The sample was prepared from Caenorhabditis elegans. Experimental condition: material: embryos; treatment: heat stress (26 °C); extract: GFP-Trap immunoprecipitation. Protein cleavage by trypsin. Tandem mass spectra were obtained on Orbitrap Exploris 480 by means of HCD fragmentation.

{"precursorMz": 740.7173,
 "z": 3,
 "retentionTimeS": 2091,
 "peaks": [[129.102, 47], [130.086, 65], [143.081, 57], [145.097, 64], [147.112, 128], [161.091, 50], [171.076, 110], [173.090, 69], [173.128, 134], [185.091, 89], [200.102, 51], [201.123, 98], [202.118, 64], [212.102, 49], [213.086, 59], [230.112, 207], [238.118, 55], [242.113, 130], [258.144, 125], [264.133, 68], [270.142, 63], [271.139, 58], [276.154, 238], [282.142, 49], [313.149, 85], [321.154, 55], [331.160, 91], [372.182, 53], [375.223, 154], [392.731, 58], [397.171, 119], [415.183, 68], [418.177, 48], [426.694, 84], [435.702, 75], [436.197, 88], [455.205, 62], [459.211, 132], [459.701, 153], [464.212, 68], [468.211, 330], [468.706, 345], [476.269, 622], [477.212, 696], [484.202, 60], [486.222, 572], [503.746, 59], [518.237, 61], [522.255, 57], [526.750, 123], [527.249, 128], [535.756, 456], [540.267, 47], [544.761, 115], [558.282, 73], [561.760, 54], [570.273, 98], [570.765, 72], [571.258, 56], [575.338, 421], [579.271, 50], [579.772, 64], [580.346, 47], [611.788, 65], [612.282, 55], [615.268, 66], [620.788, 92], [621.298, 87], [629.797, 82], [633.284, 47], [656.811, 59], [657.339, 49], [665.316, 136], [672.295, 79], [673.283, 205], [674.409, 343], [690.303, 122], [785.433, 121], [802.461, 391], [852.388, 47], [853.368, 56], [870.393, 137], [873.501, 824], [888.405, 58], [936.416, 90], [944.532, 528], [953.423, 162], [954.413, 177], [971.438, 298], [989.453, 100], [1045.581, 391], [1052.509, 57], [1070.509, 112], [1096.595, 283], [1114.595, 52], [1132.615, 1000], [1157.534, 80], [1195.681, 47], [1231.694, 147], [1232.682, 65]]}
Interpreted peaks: {"y1-H2O+": 129.102, "y1-NH3+": 130.086, "int. AA": 143.081, "int. TA-CO": 145.097, "y1+": 147.112, "int. TA": 173.090, "int. TV-CO": 173.128, "int. AQ": 200.102, "int. TV": 201.123, "a2+": 202.118, "b2-H2O+": 212.102, "b2-NH3+": 213.086, "b2+": 230.112, "y2-H2O+": 258.144, "int. AAQ": 271.139, "y2+": 276.154, "b3-H2O+": 313.149, "b3+": 331.160, "y3+": 375.223, "y7-H2O++": 392.731, "b4-NH3+": 415.183, "y4+": 476.269, "y5+": 575.338, "b6-H2O+": 615.268, "b6+": 633.284, "b7-H2O+": 672.295, "b7-NH3+": 673.283, "y6+": 674.409, "b7+": 690.303, "y7-NH3+": 785.433, "y7+": 802.461, "b9-H2O+": 870.393, "y8+": 873.501, "b9+": 888.405, "y9+": 944.532, "b10-H2O+": 971.438, "b10+": 989.453, "y10+": 1045.581, "b11-H2O+": 1070.509, "y11-H2O+": 1114.595, "y11+": 1132.615, "b12-H2O+": 1157.534, "y12+": 1231.694}
Hits: {"QTTTSNGPTTVSTAAQVVTVEK": "confident, 99%"}
Modified residues: none
Elemental formula: C92H158N26O37
Error: +0.9 ppm
Explained intensity: 55%
Backbone bonds with an ion: 17 of 21
Taxon: Caenorhabditis elegans
Measured neutral mass: 2219.130 Da